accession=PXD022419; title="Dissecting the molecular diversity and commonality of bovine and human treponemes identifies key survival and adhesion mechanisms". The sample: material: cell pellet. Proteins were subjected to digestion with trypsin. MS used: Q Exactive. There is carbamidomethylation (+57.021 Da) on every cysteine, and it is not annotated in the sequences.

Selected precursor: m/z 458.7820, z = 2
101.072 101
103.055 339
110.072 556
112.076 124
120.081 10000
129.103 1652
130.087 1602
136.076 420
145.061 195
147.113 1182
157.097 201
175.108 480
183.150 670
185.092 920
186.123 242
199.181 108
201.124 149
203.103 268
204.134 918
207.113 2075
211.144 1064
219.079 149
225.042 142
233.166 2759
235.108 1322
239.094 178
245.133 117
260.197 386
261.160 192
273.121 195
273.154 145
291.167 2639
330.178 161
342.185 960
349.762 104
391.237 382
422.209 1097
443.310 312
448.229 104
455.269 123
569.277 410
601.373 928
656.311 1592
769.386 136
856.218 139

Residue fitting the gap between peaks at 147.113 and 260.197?
Gap of 113.084 observed, consistent with residue mass 113.084 for leucine or isoleucine (L/I).

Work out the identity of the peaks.
129.103 → y1-18
130.087 → y1-17
147.113 → y1
601.373 → y5
185.092 → b2-18
175.108 → a2
260.197 → y2
391.237 → y3
203.103 → b2

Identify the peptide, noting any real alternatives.
TTIPIMLK, 0.98
Further peaks fit a co-eluting peptide: FISFMSGK (2+), giving y2 204.134, b2 261.160, y3 291.167, y4 422.209, y5 569.277, y6 656.311